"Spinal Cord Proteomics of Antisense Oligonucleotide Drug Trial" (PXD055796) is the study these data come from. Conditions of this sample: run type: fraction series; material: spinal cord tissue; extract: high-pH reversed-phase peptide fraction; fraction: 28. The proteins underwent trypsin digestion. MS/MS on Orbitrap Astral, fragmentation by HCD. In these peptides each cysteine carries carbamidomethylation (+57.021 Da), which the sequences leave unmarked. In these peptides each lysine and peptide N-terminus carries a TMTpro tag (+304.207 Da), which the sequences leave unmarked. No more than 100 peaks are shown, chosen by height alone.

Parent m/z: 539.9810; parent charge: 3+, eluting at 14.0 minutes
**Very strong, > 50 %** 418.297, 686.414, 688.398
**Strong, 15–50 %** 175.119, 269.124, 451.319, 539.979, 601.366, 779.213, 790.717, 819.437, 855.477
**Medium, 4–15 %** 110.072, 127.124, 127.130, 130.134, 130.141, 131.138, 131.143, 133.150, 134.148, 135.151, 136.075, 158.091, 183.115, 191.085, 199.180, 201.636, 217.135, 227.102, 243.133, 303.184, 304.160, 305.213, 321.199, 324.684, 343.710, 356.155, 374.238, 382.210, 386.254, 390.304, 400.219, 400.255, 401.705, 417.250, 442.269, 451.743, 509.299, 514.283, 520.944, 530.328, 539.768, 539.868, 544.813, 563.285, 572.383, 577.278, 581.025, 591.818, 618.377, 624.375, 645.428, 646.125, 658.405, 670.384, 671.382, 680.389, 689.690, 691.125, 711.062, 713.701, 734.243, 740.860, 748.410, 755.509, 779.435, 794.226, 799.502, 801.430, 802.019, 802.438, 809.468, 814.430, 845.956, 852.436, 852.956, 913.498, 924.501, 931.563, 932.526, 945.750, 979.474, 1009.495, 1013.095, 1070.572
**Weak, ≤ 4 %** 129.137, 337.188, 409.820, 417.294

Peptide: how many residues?
Residue count: 12.

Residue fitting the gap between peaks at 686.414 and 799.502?
The residue matching the gap of 113.088 is leucine or isoleucine (L/I), residue mass 113.084.

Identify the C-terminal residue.
Residue: arginine (R).

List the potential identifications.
{"IPGNIMSALLER": 0.99}

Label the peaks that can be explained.
tag reporter = 127.12, tag reporter = 127.13, tag reporter = 129.14, tag reporter = 130.13, tag reporter = 130.14, tag reporter = 131.14, tag reporter = 131.14, tag reporter = 133.15, tag reporter = 134.15, tag reporter = 135.15, y1-NH3 = 158.09, y1 = 175.12, internal LE = 243.13, internal PGN = 269.12, y2 = 304.16, intact tag = 305.21, internal PGNI = 382.21, a1 = 390.30, y3-NH3 = 400.22, y7-NH3++ = 401.71, y3 = 417.25, b1 = 418.30, y4 = 530.33, precursor+++ = 539.98, y11-H2O++ = 591.82, y5 = 601.37, y6-H2O = 670.38, y6-H2O iso1 = 671.38, b4 = 686.41, y6 = 688.40, b5 = 799.50, y7-H2O = 801.43, precursor++ = 809.47, y7 = 819.44, y8 = 932.53